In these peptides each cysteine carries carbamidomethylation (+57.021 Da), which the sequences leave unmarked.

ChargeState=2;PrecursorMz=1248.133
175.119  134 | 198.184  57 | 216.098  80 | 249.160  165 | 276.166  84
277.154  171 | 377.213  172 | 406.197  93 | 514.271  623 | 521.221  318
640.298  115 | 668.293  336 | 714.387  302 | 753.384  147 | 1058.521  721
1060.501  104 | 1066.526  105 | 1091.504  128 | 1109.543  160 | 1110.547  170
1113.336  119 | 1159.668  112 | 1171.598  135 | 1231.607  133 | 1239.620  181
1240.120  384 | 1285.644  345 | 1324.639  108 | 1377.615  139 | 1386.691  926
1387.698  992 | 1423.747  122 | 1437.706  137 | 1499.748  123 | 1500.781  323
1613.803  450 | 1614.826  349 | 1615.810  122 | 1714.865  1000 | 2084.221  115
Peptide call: YLEDFITNITNISQETVHTTR
Reliability: fairly confident
Modifications: none | Chemical formula: C109H171N29O38 | Matched intensity: 79% | Bond coverage: 15 of 20 | From protein: Exocyst complex component 6 (EXOC6, Q8TAG9) | Protein positions: 563-583 | Order taken from the database: Y1-L2, N8-I9, S13-E15, T16-V17
Peak identities:
175.119  134 y1 | 198.184  57 ? | 216.098  80 int TN | 249.160  165 a2 | 276.166  84 y2
277.154  171 b2 | 377.213  172 y3 | 406.197  93 b3 | 514.271  623 y4 | 521.221  318 b4
640.298  115 a5 | 668.293  336 b5 | 714.387  302 y6 | 753.384  147 ? | 1058.521  721 y9
1060.501  104 ? | 1066.526  105 ? | 1091.504  128 ? | 1109.543  160 b9 | 1110.547  170 b19 2+
1113.336  119 ? | 1159.668  112 ? | 1171.598  135 y10 | 1231.607  133 ? | 1239.620  181 prec-NH3 2+
1240.120  384 prec-NH3 2+ iso1 | 1285.644  345 y11 | 1324.639  108 b11 | 1377.615  139 ? | 1386.691  926 y12
1387.698  992 y12 iso1 | 1423.747  122 ? | 1437.706  137 b12 | 1499.748  123 ? | 1500.781  323 ?
1613.803  450 y14 | 1614.826  349 ? | 1615.810  122 ? | 1714.865  1000 y15 | 2084.221  115 ?

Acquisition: The sample under study is from Homo sapiens. Proteolysis was carried out with trypsin. The method of fragmentation was HCD.